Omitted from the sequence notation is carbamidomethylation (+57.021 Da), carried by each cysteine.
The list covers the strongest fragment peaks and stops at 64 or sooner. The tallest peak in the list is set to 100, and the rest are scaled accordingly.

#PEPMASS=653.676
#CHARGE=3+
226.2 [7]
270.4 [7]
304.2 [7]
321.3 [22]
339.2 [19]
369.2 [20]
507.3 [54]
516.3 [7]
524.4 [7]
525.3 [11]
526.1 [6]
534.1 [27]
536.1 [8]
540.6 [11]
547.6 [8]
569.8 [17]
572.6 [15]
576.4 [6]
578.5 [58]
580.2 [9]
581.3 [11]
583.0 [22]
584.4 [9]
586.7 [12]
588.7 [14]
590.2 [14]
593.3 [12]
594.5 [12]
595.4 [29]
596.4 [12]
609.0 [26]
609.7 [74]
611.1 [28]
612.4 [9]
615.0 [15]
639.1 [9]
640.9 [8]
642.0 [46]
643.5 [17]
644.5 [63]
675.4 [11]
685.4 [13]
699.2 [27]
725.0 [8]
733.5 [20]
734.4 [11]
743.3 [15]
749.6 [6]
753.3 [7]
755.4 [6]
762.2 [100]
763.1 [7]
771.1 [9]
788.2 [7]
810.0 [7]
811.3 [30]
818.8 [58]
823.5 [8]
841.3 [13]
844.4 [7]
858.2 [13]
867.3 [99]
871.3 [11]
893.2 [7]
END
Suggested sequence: KPLGS[Phospho]STAAPQRPIATQR 65%; alternatively KPLGSS[Phospho]TAAPQRPIATQR 20%; alternatively KPLGSST[Phospho]AAPQRPIATQR 10%
Protein: Microtubule-associated protein RP/EB family member 1 (Mapre1, Q61166)
Protein positions: 151-168
Protein's organism: Mus musculus
Measured neutral mass: 1958.006 Da
Peak annotations for the leading candidate: y6 685.4, y9++ 534.1, y10++ 569.8, y13++ 699.2, y15++ 811.3, y16++ 867.3, b2 226.2, b3 339.2, b14++ 743.3, b17++ 893.2, y7-H2O 823.5, y15-H3PO4++ 762.2, y16-H3PO4++ 818.8, b3-H2O 321.3, b17-H3PO4++ 844.4, y17-H3PO4+++ or y16+++ 578.5, y14-H3PO4++ or b7-H2O 733.5

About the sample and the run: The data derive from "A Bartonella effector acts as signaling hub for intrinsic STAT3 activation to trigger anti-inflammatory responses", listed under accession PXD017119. In terms of species, the sample is from Mus musculus. Conditions of this sample: strain: JAWS II; extract: TiO2 phosphopeptide enrichment. The spectra were recorded on LTQ Orbitrap Elite. Fragment tolerance: 0.5 m/z.